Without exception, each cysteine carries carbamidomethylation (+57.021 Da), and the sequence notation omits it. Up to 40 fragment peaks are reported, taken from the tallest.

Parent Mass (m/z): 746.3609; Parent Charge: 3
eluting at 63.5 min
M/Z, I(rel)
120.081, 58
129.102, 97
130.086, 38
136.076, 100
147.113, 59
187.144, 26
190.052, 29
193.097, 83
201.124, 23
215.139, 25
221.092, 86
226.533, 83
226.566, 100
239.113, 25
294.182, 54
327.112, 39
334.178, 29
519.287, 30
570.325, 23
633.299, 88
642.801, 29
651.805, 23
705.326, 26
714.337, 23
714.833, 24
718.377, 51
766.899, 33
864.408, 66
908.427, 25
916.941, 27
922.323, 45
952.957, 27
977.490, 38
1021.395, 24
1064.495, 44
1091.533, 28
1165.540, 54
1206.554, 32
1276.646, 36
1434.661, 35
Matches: {"GYLANNGIDLDNITEDTRDK": "99%"}
Theoretical neutral mass: 2236.0608 Da
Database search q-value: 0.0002
Observed mass: 2236.061 Da
Marked peaks: y1 147.113 | y4 519.287 | y7 864.408 | y8 977.490 | y9 1091.533 | y10 1206.554 | y12 1434.661 | y16^2 916.941 | b2 221.092 | b3 334.178 | b6 633.299 | y1-H2O 129.102 | y1-NH3 130.086 | y11-NH3^2 651.805 | y16-NH3^2 908.427 | a2 193.097 | IT-CO internal 187.144 | IT internal 215.139 | Y immonium 136.076

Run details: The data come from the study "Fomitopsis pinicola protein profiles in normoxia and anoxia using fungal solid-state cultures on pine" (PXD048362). Sample source (organism): Fomitopsis pinicola. The digesting enzyme was trypsin. The measurements were made on Orbitrap Exploris 480.